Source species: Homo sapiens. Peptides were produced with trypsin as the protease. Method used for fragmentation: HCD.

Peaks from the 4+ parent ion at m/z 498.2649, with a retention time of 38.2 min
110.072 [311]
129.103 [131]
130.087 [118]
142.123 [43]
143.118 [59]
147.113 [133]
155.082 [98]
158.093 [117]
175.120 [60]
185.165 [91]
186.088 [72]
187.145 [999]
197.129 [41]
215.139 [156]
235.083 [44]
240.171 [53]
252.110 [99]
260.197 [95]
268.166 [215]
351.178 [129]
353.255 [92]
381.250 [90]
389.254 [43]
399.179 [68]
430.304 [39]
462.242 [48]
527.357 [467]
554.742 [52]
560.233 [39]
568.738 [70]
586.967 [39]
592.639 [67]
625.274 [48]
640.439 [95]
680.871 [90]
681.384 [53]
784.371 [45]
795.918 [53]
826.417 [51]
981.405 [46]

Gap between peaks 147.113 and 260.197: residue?
Gap of 113.084 observed, consistent with residue mass 113.084 for leucine or isoleucine (L/I).

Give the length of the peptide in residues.
The peptide has 19 residues.

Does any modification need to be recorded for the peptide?
No, there is none to report.

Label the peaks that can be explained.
{"y1 +K": 147.113, "y2 +L": 260.197, "y3 2+ +L": 187.145, "y4 +G": 430.304, "y5 +P": 527.357, "y6 +L": 640.439, "y7 2+ +H": 389.254, "y13 2+": 680.871, "y15 2+ +TE": 795.918, "y17 3+ +NA": 592.639, "b2 +TL": 215.139, "y1-H2O": 129.103, "y1-NH3": 130.087, "b2-H2O": 197.129, "int(PG)": 155.082, "int(NA-CO)": 158.093, "int(NA)": 186.088, "int(HN)": 252.110, "int(LPG)": 268.166, "int(LPGL)": 381.250, "immonium H": 110.072}

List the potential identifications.
TLNATEHNSGTSHLPGLLK
Certainty: 99%

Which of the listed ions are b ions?
b2.